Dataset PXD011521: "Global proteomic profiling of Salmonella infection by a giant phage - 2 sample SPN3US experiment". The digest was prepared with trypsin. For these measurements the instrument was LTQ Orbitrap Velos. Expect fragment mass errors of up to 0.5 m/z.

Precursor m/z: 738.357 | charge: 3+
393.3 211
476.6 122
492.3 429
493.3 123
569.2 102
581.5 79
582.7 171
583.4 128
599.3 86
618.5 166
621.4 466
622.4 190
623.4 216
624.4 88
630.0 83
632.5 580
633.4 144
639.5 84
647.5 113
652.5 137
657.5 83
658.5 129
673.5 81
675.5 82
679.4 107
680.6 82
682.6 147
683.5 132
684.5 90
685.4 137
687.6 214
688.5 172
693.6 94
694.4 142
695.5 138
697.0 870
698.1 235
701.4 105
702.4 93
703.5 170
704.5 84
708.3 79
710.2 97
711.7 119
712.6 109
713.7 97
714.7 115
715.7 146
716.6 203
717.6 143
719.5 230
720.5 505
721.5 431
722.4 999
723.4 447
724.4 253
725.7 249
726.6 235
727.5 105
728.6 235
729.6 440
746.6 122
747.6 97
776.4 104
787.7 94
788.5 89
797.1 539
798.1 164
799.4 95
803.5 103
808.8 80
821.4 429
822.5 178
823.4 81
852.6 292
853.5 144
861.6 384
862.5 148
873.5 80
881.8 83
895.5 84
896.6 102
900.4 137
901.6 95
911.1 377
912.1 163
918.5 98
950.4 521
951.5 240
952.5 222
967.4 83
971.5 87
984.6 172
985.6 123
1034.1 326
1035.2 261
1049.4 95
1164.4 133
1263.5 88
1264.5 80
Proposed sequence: DVHVPDIGSDEVEVTEVM(ox)VK (firm)
Modified residues: oxidation on M18; Monoisotopic mass: 2212.0569 Da; Matched intensity: 45%; Residues whose order the peaks leave open: D1-I7, G8-S9, D10-E11
Fragment annotation:
722.4 y6
697.0 b13++
632.5 b12++
797.1 b15++
950.4 y8
621.4 y5
723.4 y6 iso1
821.4 y7
492.3 y4
861.6 b16++
911.1 b17++
1034.1 b19++
951.5 y8 iso1
719.5 y13++
393.3 y3
622.4 y5 iso1
822.5 y7 iso1
984.6 b18++
1164.4 b11
493.3 y4 iso1
746.6 b14++
647.5 y11++
776.4 b7
1049.4 y19++ or y9
1263.5 b12
1264.5 b12 iso1
581.5 y10-NH3++